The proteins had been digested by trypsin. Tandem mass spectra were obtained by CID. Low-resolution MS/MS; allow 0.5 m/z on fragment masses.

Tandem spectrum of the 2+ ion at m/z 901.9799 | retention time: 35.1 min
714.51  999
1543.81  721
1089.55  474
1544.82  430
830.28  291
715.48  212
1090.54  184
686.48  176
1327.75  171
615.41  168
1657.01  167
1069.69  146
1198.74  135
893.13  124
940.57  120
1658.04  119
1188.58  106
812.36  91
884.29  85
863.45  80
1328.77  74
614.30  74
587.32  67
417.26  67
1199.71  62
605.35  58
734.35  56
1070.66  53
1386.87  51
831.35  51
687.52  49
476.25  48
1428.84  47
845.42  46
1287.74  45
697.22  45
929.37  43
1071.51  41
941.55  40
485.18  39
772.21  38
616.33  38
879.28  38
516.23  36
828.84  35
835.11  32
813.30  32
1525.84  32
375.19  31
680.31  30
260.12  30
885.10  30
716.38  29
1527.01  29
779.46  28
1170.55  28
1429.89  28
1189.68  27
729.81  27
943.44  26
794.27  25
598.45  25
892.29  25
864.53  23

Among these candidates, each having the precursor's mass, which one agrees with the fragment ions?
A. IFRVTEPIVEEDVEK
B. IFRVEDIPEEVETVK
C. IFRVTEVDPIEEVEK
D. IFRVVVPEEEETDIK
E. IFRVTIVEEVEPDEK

D, namely IFRVVVPEEEETDIK.

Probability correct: 99%
Annotation:
y2	260.12
y3	375.19
y4	476.25
y5	605.35
y6	734.35
y7	863.45
y9	1089.55
y10	1188.58
y11	1287.74
y12	1386.87
b3	417.26
b4	516.23
b5	615.41
b6	714.51
b8	940.57
b9	1069.69
b10	1198.74
b11	1327.75
b12	1428.84
b13	1543.81
b14	1657.01
y5-H2O	587.32
y10-H2O	1170.55
b5-NH3	598.45
a6	686.48
parent-H2O(2+)	893.13
b5 M+1	616.33
b6 M+1	715.48
y7 M+1	864.53
b8 M+1	941.55
b9 M+1	1070.66
y9 M+1	1090.54
y10 M+1	1189.68
b10 M+1	1199.71
b11 M+1	1328.77
b12 M+1	1429.89
b13 M+1	1544.82
b14 M+1	1658.04